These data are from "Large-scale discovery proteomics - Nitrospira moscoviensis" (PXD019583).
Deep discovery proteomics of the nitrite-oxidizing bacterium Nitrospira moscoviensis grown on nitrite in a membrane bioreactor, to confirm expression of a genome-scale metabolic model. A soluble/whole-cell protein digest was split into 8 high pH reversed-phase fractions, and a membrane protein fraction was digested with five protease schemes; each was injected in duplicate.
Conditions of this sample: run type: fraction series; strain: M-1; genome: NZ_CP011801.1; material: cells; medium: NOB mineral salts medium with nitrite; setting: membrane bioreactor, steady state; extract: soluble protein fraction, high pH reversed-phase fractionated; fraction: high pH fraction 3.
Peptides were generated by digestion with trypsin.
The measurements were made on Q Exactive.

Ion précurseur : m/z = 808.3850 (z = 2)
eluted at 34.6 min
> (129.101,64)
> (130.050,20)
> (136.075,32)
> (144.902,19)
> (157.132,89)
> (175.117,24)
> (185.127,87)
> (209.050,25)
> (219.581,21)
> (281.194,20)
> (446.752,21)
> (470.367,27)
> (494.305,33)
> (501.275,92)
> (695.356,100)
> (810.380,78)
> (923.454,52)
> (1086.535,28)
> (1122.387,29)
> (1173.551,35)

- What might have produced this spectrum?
  ALEESYLN(deam)GHPTQR
Reliability: firm, 99%

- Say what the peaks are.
  175.117 y(1), 501.275 y(4), 695.356 y(6), 810.380 y(7), 923.454 y(8), 1086.535 y(9), 1173.551 y(10), 185.127 b(2), 157.132 a(2), 136.075 imm. Y

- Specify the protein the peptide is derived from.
  Cysteine desulfurase IscS (iscS, A0A0K2GIC1), residues 284 to 297.

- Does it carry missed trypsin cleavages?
  Zero.

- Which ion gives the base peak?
  The ion y(6) gives the peak at m/z 695.356; it corresponds to the last 6 residues (GHPTQR), charge 1+.